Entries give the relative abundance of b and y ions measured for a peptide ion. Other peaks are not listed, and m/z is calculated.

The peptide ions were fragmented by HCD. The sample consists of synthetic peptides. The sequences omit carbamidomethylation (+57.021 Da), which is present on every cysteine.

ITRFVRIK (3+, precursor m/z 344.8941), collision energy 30
  147.11   20 = y1
  387.24   60 = b6++
  409.77   40 = y6++
  416.30   20 = y3
  443.78   10 = b7++
  460.30   999 = y7++
  515.37   20 = y4
  662.43   70 = y5

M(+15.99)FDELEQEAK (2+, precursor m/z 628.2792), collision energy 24
  147.11   140 = y1
  218.15   210 = y2
  295.11   509 = b2
  347.19   140 = y3
  410.14   230 = b3
  475.25   230 = y4
  481.23   10 = y8++
  539.18   220 = b4
  554.76   10 = y9++
  604.29   470 = y5
  652.26   110 = b5
  717.38   350 = y6
  781.31   60 = b6
  846.42   350 = y7
  909.37   30 = b7
  961.45   999 = y8
  1038.41   50 = b8
  1108.52   180 = y9

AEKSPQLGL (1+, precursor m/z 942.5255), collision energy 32
  329.18   80 = b3
  416.21   230 = b4
  527.32   999 = y5
  614.35   130 = y6
  641.33   110 = b6
  742.45   110 = y7
  754.41   200 = b7
  811.43   100 = b8

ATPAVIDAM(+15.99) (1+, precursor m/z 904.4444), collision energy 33
  166.05   230 = y1
  173.09   40 = b2
  237.09   320 = y2
  270.14   80 = b3
  341.18   529 = b4
  352.12   210 = y3
  440.25   999 = b5
  465.20   539 = y4
  553.33   280 = b6
  564.27   170 = y5
  668.36   260 = b7
  732.36   939 = y7
  739.40   200 = b8
  833.41   20 = y8

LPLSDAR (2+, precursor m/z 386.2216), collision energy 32
  175.12   80 = y1
  211.14   220 = b2
  246.16   999 = y2
  329.68   390 = y6++
  361.18   50 = y3
  411.26   10 = b4
  448.22   649 = y4
  561.30   879 = y5
  658.35   390 = y6

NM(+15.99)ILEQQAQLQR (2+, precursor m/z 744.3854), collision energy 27
  175.12   130 = y1
  262.09   999 = b2
  303.18   160 = y2
  375.17   599 = b3
  416.26   190 = y3
  488.25   170 = b4
  544.32   170 = y4
  557.30   10 = y9++
  613.85   30 = y10++
  615.36   220 = y5
  617.30   70 = b5
  687.36   20 = y11++
  743.42   200 = y6
  745.35   30 = b6
  871.47   270 = y7
  873.41   30 = b7
  944.45   30 = b8
  1000.52   430 = y8
  1072.51   20 = b9
  1113.60   440 = y9
  1185.59   20 = b10
  1226.69   260 = y10

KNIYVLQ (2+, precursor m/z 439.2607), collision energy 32
  147.08   999 = y1
  260.16   220 = y2
  356.23   150 = b3
  519.29   180 = b4
  618.36   390 = b5
  731.45   70 = b6

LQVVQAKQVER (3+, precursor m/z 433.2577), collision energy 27
  175.12   60 = y1
  242.15   250 = b2
  304.16   20 = y2
  330.20   10 = y5++
  341.22   20 = b3
  365.71   20 = y6++
  403.23   40 = y3
  429.74   150 = y7++
  479.28   340 = y8++
  528.81   999 = y9++
  531.29   110 = y4
  592.84   270 = y10++
  659.38   100 = y5
  730.42   170 = y6
  858.48   150 = y7
  957.55   50 = y8

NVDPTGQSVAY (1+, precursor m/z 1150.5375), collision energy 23
  329.15   20 = b3
  527.25   40 = b5
  567.28   60 = y5
  584.27   40 = b6
  624.30   110 = y6
  712.33   589 = b7
  725.35   20 = y7
  799.36   360 = b8
  822.40   869 = y8
  898.43   999 = b9
  937.43   440 = y9
  969.46   919 = b10
  1036.49   30 = y10

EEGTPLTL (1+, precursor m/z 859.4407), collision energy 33
  132.10   20 = y1
  233.15   400 = y2
  259.09   120 = b2
  316.11   60 = b3
  346.23   70 = y3
  417.16   90 = b4
  443.29   999 = y4
  514.21   30 = b5
  544.33   50 = y5
  627.30   50 = b6
  728.35   60 = b7

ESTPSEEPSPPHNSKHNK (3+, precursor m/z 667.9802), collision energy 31
  217.08   90 = b2
  261.16   90 = y2
  318.13   20 = b3
  398.21   130 = y3
  432.73   30 = y7++
  529.78   509 = y9++
  573.29   90 = y10++
  621.82   549 = y11++
  686.34   150 = y12++
  727.38   40 = y6
  750.86   190 = y13++
  794.38   300 = y14++
  842.91   999 = y15++
  893.43   80 = y16++
  961.50   80 = y8
  1058.55   100 = y9
  1242.63   90 = y11